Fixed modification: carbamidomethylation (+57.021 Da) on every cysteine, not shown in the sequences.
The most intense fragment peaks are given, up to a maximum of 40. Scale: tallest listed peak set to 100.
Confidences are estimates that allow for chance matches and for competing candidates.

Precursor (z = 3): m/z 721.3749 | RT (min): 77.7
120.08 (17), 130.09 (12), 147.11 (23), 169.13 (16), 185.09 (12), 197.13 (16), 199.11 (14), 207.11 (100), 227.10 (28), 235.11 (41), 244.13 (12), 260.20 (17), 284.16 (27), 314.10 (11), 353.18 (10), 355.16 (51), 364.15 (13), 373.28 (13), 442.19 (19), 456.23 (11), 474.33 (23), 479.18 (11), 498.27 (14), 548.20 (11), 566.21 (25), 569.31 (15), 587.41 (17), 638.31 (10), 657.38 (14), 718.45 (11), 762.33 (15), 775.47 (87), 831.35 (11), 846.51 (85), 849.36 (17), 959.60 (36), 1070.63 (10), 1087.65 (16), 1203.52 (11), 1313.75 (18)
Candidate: SFEDSPVSPEQLAGMLTLIK, very strong, 99%
Formula: C96H156N22O32S
Calculated mass: 2161.0977 Da
Mass error: +2.4 ppm
Explained intensity: 92%
Backbone bonds with an ion: 16 of 19
Protein match: Aspartyl/glutamyl-tRNA(Asn/Gln) amidotransferase subunit B (gatB, A0A857DJY0)
Neutral mass: 2161.103 Da
Stretches of unproven order: S1-F2, P6-V7, P9-E10
Ion assignments:
147.11 y1 +K
260.20 y2 +I
373.28 y3 +L
474.33 y4 +T
587.41 y5 +L
718.45 y6 +M
775.47 y7 +G
846.51 y8 +A
959.60 y9 +L
1087.65 y10 +Q
1313.75 y12 +PE
657.38 y12²⁺
235.11 b2 +SF
364.15 b3 +E
479.18 b4 +D
566.21 b5 +S
762.33 b7 +PV
849.36 b8 +S
1203.52 b11 +PEQ
130.09 y1-NH3
1070.63 y10-NH3
548.20 b5-H2O
831.35 b8-H2O
207.11 a2
169.13 PV-CO internal
185.09 SP internal
197.13 PV internal
199.11 PE-CO internal
227.10 PE internal
284.16 SPV internal
355.16 PEQ internal
442.19 SPEQ internal
638.31 PVSPEQ internal
120.08 imm F

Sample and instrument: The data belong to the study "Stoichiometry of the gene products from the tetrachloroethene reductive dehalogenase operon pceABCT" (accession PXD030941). The sample originates from Dehalobacter restrictus. Digestion was done with trypsin. The measurements used Orbitrap Exploris 480 as the mass spectrometer and HCD for fragmentation.